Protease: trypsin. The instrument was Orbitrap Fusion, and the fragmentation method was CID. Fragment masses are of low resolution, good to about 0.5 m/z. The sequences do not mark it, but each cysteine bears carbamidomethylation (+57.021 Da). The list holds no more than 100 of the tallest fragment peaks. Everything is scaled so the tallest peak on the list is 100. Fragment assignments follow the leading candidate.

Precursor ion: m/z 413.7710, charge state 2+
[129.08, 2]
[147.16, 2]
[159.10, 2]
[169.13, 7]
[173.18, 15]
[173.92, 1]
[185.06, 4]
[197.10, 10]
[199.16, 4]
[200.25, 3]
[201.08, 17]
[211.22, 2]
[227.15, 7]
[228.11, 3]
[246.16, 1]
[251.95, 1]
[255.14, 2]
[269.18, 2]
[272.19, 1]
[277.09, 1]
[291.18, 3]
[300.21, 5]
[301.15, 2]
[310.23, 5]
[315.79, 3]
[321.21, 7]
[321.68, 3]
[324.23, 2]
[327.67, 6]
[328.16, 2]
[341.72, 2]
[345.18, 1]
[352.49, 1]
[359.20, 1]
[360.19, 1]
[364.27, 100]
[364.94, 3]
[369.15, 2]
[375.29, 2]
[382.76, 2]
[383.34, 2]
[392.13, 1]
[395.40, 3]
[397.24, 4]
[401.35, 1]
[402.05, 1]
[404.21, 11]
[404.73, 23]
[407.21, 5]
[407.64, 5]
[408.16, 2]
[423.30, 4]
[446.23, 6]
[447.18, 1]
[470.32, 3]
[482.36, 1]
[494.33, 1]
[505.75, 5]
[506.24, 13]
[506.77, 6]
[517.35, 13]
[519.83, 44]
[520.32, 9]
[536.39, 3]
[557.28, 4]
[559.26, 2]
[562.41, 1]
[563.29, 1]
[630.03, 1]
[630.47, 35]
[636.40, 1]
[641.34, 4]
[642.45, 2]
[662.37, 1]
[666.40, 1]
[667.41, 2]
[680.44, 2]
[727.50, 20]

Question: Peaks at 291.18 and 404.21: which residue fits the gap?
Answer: Gap 113.03: leucine or isoleucine (L/I), residue mass 113.08.

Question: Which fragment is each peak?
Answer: y1 (147.16); a2 (169.13); b2 (197.10); y3 (291.18); b3 (310.23); y6++ (315.79); y7++ (364.27); y4 (404.21); prec-H2O++ (404.73); b4 (423.30); y5 (517.35); b5 (536.39); y6 (630.47); y7 (727.50)

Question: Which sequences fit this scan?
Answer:
1. VPLIISGK - almost certain

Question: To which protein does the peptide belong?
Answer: Protein translocase subunit SecA (AB1Y20_022758, A0AB34JJY2), residues 377 to 384.

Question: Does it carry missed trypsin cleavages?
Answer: Missed cleavages: none.